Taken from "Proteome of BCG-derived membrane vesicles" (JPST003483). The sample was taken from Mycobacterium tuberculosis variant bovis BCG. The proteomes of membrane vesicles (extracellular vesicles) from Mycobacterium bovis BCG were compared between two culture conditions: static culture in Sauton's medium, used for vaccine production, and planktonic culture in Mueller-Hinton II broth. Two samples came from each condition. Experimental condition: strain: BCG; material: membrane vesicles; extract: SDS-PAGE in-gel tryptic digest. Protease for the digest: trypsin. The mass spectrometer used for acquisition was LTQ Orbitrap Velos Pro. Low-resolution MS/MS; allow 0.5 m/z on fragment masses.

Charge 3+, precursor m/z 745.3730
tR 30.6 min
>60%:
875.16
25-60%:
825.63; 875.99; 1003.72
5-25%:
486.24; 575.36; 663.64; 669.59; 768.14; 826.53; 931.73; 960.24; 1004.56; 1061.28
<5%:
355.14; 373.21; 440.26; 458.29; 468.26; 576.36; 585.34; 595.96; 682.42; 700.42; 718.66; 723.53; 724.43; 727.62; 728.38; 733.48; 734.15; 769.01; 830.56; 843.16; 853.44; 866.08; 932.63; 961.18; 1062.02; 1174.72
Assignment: LDSGLVDGSTVSIHYDPM[Oxidation]LAK - uncertain; LDSGIVDGSTVSIHYDPM[Oxidation]LAK - uncertain
Measured neutral mass: 2233.097 Da
Fragment assignments for the first candidate: b4-H2O 355.14 | b4 373.21 | b5-H2O 468.26 | b5 486.24 | y5 575.36 | y5 M+1 576.36 | b6 585.34 | y10++ 595.96 | b7 700.42 | y14++ 768.14 | y15++ 825.63 | b16++ 830.56 | y7 853.44 | y16++ 875.16 | y17++ 931.73 | y18++ 960.24 | y19++ 1003.72 | y20++ 1061.28